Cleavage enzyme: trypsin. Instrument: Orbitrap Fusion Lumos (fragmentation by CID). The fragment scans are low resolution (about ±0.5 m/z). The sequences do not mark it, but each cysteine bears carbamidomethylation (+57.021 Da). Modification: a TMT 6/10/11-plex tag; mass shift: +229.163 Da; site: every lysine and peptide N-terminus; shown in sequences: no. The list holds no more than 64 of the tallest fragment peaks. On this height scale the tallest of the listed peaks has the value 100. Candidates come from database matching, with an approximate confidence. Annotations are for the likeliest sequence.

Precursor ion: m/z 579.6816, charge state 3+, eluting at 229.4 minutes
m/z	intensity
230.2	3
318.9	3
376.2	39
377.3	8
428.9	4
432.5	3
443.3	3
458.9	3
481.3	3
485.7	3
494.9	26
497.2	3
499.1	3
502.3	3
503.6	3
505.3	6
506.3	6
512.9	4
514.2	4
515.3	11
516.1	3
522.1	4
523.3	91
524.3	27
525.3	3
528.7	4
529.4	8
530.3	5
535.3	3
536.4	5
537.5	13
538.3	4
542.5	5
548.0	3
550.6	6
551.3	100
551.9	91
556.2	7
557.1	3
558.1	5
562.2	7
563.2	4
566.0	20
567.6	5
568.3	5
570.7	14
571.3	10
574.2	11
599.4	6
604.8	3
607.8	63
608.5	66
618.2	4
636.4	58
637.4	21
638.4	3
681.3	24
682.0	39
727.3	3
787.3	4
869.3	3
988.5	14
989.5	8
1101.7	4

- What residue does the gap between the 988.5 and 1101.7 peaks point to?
  The spacing comes out at 113.2. That corresponds to leucine or isoleucine (L/I), residue mass 113.1.

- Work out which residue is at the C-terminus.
  Residue: lysine (K).

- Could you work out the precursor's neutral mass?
  Applying (m/z − 1.00728) × 3 yields 1736.023 Da.

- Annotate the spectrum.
  y1 +K at 376.2 | y2 +F at 523.3 | y3 +L at 636.4 | y5 2+ +NI at 432.5 | y8 2+ +PTF at 604.8 | b3 +GEL at 529.4 | b5 +PT at 727.3 | b7 +FN at 988.5 | b7 2+ at 494.9 | b8 +I at 1101.7 | b8 2+ at 551.3 | b9 2+ +L at 607.8 | b10 2+ +F at 681.3 | y2-H2O at 505.3 | y1 isotope at 377.3 | y2 isotope at 524.3 | y3 isotope at 637.4 | b7 isotope at 989.5

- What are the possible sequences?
  GELPTFNILFK (99%)

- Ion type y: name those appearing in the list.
  y1, y2, y3, y5 and y8.

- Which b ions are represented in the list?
  b3, b5, b7, b8, b9 and b10.